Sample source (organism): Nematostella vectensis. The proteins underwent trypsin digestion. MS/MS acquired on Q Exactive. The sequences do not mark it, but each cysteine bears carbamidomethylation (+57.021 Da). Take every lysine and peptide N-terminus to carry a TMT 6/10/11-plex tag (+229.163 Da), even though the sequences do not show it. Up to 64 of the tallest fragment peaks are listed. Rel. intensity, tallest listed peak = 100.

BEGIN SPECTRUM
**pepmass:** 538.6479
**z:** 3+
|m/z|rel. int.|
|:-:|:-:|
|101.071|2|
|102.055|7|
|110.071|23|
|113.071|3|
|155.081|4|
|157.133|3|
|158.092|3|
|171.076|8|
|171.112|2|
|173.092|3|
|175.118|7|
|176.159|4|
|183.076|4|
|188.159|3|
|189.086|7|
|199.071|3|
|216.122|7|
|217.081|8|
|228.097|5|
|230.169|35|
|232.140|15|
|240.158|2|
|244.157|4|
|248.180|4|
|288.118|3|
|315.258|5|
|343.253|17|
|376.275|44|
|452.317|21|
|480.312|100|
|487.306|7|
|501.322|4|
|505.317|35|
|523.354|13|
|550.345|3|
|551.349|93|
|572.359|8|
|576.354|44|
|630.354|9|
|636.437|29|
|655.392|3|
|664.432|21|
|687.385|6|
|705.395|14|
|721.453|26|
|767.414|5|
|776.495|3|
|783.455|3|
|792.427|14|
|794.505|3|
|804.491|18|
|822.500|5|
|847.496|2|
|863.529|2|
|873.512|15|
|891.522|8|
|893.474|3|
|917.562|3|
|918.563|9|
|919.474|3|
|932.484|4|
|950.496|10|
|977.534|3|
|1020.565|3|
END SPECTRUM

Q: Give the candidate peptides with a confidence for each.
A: LHAIGTSEAEK (confidence 0.99)

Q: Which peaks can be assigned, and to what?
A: {"y1": 376.275, "y2": 505.317, "y3": 576.354, "y4": 705.395, "y5": 792.427, "y6": 893.474, "y7": 950.496, "b1": 343.253, "b2": 480.312, "b3": 551.349, "b4": 664.432, "b5": 721.453, "b6": 822.500, "y2-H2O": 487.306, "y2-H2O^2": 244.157, "y4-H2O": 687.385, "y7-H2O": 932.484, "b6-H2O": 804.491, "b7-H2O": 891.522, "b8-H2O": 1020.565, "a1": 315.258, "a2": 452.317, "a3": 523.354, "a4": 636.437, "a6": 794.505, "int(TS-H2O)": 171.076, "int(IG)": 171.112, "int(TS)": 189.086, "int(SE-H2O)": 199.071, "int(SE)": 217.081, "int(SEA)": 288.118, "immonium E": 102.055, "immonium H": 110.071, "cleaved tag": 230.169}

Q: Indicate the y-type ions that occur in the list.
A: y1, y2, y3, y4, y5, y6 and y7.

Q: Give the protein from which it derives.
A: FYVE zinc finger domain-containing protein (NEMVEDRAFT_v1g208190, A7S7Z7), residues 167 to 177.

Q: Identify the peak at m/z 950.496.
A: m/z 950.496 is y7: the last 7 residues (GTSEAEK), charge 1+.

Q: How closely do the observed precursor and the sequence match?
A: The calculated value is m/z 538.6469, and the resulting error is +1.8 ppm.